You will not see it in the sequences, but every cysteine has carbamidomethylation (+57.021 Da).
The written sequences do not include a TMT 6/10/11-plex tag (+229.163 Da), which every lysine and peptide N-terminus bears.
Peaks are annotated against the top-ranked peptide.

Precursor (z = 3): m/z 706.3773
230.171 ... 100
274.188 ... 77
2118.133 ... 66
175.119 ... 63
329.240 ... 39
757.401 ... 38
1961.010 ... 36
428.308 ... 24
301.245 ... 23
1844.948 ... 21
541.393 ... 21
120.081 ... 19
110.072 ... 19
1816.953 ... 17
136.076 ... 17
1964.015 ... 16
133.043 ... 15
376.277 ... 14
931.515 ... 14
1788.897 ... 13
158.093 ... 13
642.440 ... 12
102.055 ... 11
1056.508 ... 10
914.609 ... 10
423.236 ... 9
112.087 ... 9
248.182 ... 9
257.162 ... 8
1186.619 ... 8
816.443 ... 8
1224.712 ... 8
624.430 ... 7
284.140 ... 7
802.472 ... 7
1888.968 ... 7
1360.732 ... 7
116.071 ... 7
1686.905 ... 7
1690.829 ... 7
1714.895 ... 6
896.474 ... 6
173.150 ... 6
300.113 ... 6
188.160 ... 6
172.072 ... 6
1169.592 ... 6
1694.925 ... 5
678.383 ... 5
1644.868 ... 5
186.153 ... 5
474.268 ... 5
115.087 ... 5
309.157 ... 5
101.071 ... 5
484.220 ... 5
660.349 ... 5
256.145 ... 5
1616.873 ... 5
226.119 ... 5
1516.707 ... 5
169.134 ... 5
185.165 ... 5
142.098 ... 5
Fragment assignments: 175.119 [y1 +R], 274.188 [y2 +V], 474.268 [y4 +AE], 660.349 [y5 +W], 757.401 [y6 +P], 1186.619 [y9 +LCR], 1788.897 [y14], 329.240 [b1 +V], 428.308 [b2 +V], 541.393 [b3 +L], 642.440 [b4 +T], 802.472 [b5 +C], 931.515 [b6 +E], 1360.732 [b9 +LCR], 1714.895 [b12 +PWA], 158.093 [y1-NH3], 257.162 [y2-NH3], 896.474 [y7-NH3], 1056.508 [y8-NH3], 1169.592 [y9-NH3], 624.430 [b4-H2O], 301.245 [a1], 1686.905 [a12], 256.145 [internal PW-CO], 284.140 [internal PW], 484.220 [internal PWAE], 102.055 [imm E], 112.087 [imm R-NH3], 133.043 [imm C(cam)], 230.171 [whole tag]
Best match: VVLTCELCRPWAEVR
Probability correct: 0.99
Runners-up: none
Modified residues: only the fixed ones | Formula: C90[13C]4H154N25[15N]O25S2 | Calculated mass: 2116.1124 Da | Intensity explained: 60% | Species: Homo sapiens | Observed mass: 2116.110 Da | Order not fixed by the main ion series: L7-R9

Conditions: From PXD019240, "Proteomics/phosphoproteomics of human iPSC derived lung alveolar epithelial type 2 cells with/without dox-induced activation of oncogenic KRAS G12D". Origin (species): Homo sapiens. Sample conditions: strain: iPSC line with NKX2-1 GFP and SFTPC tdTomato reporters; material: iPSC-derived alveolar epithelial type 2 cells; genotype: doxycycline-inducible KRAS G12D in AAVS1; extract: whole proteome; tmt mix: doxycycline vs vehicle. Proteolysis was carried out with trypsin. Tandem mass spectra were obtained on Q Exactive HF-X. Peaks come from MaxQuant's processed lists, in which most multiply charged fragments are given as 1+.